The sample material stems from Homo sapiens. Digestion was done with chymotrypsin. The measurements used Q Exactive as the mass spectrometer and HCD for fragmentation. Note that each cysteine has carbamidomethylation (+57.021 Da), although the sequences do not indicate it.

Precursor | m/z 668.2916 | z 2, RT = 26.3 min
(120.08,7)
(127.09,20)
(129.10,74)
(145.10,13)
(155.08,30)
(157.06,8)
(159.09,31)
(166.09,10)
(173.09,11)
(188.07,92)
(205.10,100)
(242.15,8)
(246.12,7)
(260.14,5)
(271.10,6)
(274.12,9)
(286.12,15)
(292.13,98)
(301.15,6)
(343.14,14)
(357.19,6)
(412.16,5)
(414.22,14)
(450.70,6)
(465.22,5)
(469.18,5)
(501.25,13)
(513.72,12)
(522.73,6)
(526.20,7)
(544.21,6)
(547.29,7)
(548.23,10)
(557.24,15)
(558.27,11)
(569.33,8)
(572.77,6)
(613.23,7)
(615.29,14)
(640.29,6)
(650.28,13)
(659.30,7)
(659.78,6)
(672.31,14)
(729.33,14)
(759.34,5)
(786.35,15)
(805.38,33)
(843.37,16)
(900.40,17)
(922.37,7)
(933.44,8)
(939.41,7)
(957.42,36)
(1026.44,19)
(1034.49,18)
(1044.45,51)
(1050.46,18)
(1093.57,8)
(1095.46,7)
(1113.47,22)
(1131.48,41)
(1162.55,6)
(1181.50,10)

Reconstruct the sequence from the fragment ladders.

For the precursor at m/z 668.2916 in charge state 2+, the neutral mass is 1334.569 Da.

y ions read from the C-terminal end; the starting point is water plus a proton (19.018):
y1 205.10: +186.08 = W
y2 292.13: +87.03 = S
y ion 922.37: +630.24 = residues not identified by this step
y ion 1050.46: +128.09 = K
y ion 1181.50: +131.04 = M
Gap between the last y ion and the whole peptide (MH+): 154.08 = a gap, perhaps G + P

Take a proton (1.007) as the start and read the b series from the N-terminus:
b2 155.08: +154.07 = a gap, perhaps G + P
b3 286.12: +131.04 = M
b4 414.22: +128.10 = K
b5 501.25: +87.03 = S
b6 558.27: +57.02 = G
b7 615.29: +57.02 = G
b8 672.31: +57.02 = G
b9 729.33: +57.02 = G
b10 786.35: +57.02 = G
b11 843.37: +57.02 = G
b12 900.40: +57.03 = G
b13 957.42: +57.02 = G
b14 1044.45: +87.03 = S
b15 1131.48: +87.03 = S
Subtracting water and the last b ion from MH+: 186.09 = W

Combined: [gap 154.07]MKSGGGGGGGGSSW. These steps give only the mass of each gap.

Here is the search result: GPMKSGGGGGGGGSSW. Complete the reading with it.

- GP: calculated 154.074, observed 154.07
Total: 1334.567 Da calculated, 1334.569 Da from the precursor.

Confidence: 99%
Peak assignments: 205.10 -> y1; 292.13 -> y2; 1044.45 -> b14; 1131.48 -> b15; 957.42 -> b13; 159.09 -> imm W; 155.08 -> b2; 1113.47 -> b15-H2O; 127.09 -> a2; 1026.44 -> b14-H2O; 1050.46 -> y13; 900.40 -> b12; 843.37 -> b11; 286.12 -> b3; 557.24 -> b15-H2O^2; 786.35 -> b10; 729.33 -> b9; 672.31 -> b8; 615.29 -> b7; 414.22 -> b4; 501.25 -> b5; 513.72 -> b14-H2O^2; 558.27 -> b6; 1181.50 -> y14; 274.12 -> y2-H2O; 939.41 -> b13-H2O; 922.37 -> y12; 522.73 -> b14^2; 357.19 -> int. PMK; 659.78 -> precursor-NH3^2; 450.70 -> b12^2; 260.14 -> int. MK